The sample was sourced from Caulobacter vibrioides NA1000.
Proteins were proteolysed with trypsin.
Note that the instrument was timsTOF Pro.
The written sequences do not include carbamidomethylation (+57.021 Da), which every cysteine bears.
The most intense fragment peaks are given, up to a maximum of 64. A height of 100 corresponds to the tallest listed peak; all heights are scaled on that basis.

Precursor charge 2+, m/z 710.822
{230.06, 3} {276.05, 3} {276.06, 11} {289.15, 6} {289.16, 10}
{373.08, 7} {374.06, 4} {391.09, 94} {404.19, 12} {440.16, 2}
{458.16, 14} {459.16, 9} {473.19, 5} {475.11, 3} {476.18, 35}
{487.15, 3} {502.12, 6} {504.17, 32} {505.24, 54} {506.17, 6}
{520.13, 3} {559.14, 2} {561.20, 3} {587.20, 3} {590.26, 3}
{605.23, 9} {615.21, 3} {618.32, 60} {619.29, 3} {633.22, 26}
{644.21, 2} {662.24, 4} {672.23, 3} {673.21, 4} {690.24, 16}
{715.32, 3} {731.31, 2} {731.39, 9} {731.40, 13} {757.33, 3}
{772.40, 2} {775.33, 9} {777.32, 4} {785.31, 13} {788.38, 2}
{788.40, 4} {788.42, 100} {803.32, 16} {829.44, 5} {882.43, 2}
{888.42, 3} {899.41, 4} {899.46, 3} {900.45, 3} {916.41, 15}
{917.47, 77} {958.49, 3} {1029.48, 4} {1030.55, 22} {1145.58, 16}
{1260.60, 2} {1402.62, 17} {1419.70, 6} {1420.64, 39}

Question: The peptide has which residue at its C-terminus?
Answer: Arginine, symbol R.

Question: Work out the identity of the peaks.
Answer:
mz,ion
276.06,b(2)
289.16,y(2)
373.08,b(3)-H2O
391.09,b(3)
404.19,y(3)
473.19,int(DDIE)
476.18,a(4)
504.17,b(4)
505.24,y(4)
605.23,a(5)
615.21,b(5)-H2O
618.32,y(5)
633.22,b(5)
662.24,a(6)
672.23,b(6)-H2O
690.24,b(6)
731.40,y(6)
775.33,a(7)
785.31,b(7)-H2O
788.42,y(7)
803.32,b(7)
899.46,y(8)-H2O
900.45,y(8)-NH3
916.41,b(8)
917.47,y(8)
1030.55,y(9)
1145.58,y(10)
1260.60,y(11)
1420.64,p

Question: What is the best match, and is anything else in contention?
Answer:
1. CDDIEGLITDNR (confidence 99%)

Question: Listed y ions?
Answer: y2, y3, y4, y5, y6, y7, y8, y9, y10 and y11.